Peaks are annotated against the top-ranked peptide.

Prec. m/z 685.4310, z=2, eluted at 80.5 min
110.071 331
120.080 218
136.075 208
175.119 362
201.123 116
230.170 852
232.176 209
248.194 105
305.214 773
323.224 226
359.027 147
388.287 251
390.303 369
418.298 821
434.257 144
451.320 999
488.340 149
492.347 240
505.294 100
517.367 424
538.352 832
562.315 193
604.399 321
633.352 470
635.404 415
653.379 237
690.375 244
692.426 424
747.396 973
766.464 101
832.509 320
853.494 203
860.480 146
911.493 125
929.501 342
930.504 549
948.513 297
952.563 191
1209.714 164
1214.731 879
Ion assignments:
ion	m/z
y1	451.32
y2	538.35
y3	653.38
y4	766.46
y5	853.49
y6	952.56
b1	418.30
b2	517.37
b3	604.40
b5	832.51
a1	390.30
tag ion	305.21
Best candidate: [TMTpro]-LVSIDSK[TMTpro]
Est. probability: 0.99
Monoisotopic mass: 1368.8474 Da
Precursor mass error: +0.1 ppm
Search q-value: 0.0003
Order taken from the database: none
Probable co-eluting peptide: [TMTpro]-EAGAGGLSIAVEGPSK[TMTpro], charge 3, m/z 684.39; its peaks: b2 505.29, b3 562.32, b4 633.35, y3 635.40, b5 690.38, y4 692.43, b6 747.40, b7 860.48

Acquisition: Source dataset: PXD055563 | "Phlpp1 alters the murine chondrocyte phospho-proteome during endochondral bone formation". Sample origin: Mus musculus. Experimental condition: material: chondrocytes; extract: total protein (unenriched); fraction: 02. Cleaved with trypsin. Acquired on Orbitrap Fusion Lumos.